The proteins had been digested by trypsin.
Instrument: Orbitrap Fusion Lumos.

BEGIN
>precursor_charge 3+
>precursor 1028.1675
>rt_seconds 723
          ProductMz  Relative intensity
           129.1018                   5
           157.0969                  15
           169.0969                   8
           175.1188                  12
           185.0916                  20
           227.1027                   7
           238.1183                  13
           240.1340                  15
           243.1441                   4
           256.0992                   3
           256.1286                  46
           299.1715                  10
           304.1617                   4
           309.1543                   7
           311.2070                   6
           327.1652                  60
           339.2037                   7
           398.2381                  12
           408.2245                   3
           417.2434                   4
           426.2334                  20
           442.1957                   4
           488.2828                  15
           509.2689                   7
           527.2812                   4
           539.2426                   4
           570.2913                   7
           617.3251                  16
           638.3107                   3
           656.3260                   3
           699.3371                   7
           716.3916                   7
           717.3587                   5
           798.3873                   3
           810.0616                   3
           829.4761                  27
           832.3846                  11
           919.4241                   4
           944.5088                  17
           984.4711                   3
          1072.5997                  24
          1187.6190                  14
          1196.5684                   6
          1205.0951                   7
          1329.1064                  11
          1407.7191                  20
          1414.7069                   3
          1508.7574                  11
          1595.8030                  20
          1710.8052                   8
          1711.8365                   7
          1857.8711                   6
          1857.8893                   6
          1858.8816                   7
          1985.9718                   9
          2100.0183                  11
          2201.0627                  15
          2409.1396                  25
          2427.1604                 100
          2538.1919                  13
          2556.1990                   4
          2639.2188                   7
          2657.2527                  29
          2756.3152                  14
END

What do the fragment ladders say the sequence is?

Neutral precursor mass: 3081.481 Da, from m/z 1028.1675 at charge 3+.

y ions, from the C-terminus, starting at water plus a proton (19.018):
y1 175.1188: +156.1010 = R
y2 304.1617: +129.0429 = E
y3 417.2434: +113.0817 = L/I
y4 488.2828: +71.0394 = A
y5 617.3251: +129.0423 = E
y6 716.3916: +99.0665 = V
y7 829.4761: +113.0845 = L/I
y8 944.5088: +115.0327 = D
y9 1072.5997: +128.0909 = K
y10 1187.6190: +115.0193 = D
y12 1407.7191: +220.1001 = possibly G + Y (order not shown)
y13 1508.7574: +101.0383 = T
y14 1595.8030: +87.0456 = S
y16 1857.8893: +262.0863 = possibly D + F, or M + M (order not shown)
y17 1985.9718: +128.0825 = K
y18 2100.0183: +114.0465 = N
y19 2201.0627: +101.0444 = T
y21 2427.1604: +226.0977 = possibly E + P (order not shown)
y22 2556.1990: +129.0386 = E
y23 2657.2527: +101.0537 = T
y24 2756.3152: +99.0625 = V
The whole peptide (MH+) lies 326.17 above the last y ion, matching an unresolved gap

Beginning at a proton (1.007), read the b ions from the N-terminus:
b2 185.0916: +184.0843 = possibly P + S (order not shown)
b3 256.1286: +71.0370 = A
b4 327.1652: +71.0366 = A
b5 426.2334: +99.0682 = V
b6 527.2812: +101.0478 = T
b7 656.3260: +129.0448 = E

Combined: [gap 184.0843]AAVTE[gap 226.0977]TNK[gap 262.0863]ST[gap 220.1001]DKDLVEALER. These steps give only the mass of each gap. L is written for L/I.

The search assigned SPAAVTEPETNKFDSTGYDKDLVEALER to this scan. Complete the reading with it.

184.0843 Da is SP, whose residues add up to 184.085.
226.0977 Da is PE, whose residues add up to 226.095.
262.0863 Da is FD, whose residues add up to 262.095.
220.1001 Da is GY, whose residues add up to 220.085.
Peptide mass: 3081.478 Da (calculated).

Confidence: high
Matched peaks:
y1 175.1188
y2 304.1617
y3 417.2434
y4 488.2828
y5 617.3251
y6 716.3916
y7 829.4761
y8 944.5088
y9 1072.5997
y10 1187.6190
y12 1407.7191
y13 1508.7574
y14 1595.8030
y14²⁺ 798.3873
y15 1710.8052
y16 1857.8893
y17 1985.9718
y18 2100.0183
y19 2201.0627
y21 2427.1604
y22 2556.1990
y23 2657.2527
y24 2756.3152
b2 185.0916
b3 256.1286
b4 327.1652
b5 426.2334
b6 527.2812
b7 656.3260
y21-H2O 2409.1396
y21-H2O²⁺ 1205.0951
y22-H2O 2538.1919
y23-H2O 2639.2188
b3-H2O 238.1183
b4-H2O 309.1543
b5-H2O 408.2245
b6-H2O 509.2689
b7-H2O 638.3107
a2 157.0969
a4 299.1715
a5 398.2381
internal PA 169.0969
internal EP 227.1027
internal PAA 240.1340
internal NK 243.1441
internal PAAV 339.2037
internal PETN 442.1957
internal PETNK 570.2913
internal PETNKF 717.3587
y16 M+1 1858.8816